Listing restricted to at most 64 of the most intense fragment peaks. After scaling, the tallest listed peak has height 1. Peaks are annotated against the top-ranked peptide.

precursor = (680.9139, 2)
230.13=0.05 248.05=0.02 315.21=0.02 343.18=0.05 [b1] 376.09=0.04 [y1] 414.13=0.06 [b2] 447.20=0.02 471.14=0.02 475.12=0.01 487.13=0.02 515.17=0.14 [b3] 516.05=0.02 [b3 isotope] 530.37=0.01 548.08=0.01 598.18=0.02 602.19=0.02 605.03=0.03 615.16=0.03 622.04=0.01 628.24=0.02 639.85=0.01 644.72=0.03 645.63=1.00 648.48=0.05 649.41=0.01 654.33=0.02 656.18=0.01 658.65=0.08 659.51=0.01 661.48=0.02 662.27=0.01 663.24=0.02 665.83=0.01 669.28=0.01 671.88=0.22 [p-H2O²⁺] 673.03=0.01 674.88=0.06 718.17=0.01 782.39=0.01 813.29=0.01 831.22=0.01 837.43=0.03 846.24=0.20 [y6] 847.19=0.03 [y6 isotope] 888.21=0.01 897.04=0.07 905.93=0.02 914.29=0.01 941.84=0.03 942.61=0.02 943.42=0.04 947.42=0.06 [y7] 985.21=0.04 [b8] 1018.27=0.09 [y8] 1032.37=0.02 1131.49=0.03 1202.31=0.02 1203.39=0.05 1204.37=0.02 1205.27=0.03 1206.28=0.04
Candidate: (tmt)-LATPSNTAK(tmt) (prob. 0.99)
Mods: a TMT 6/10/11-plex tag on the N-terminus and a TMT 6/10/11-plex tag on K9; Elemental formula: C54[13C]8H107N13[15N]2O18; Calculated mass: 1359.8128 Da; Mass error: +0.4 ppm; Backbone bonds with an ion: 4 of 8; Observed mass: 1359.813 Da; Residues whose order the peaks leave open: P4-A8

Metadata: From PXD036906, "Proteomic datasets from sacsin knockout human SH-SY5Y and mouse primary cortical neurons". Origin (species): Mus musculus. The peptides come from proteins digested with trypsin. Spectra were acquired by CID fragmentation. Low-resolution MS/MS; allow 0.5 m/z on fragment masses.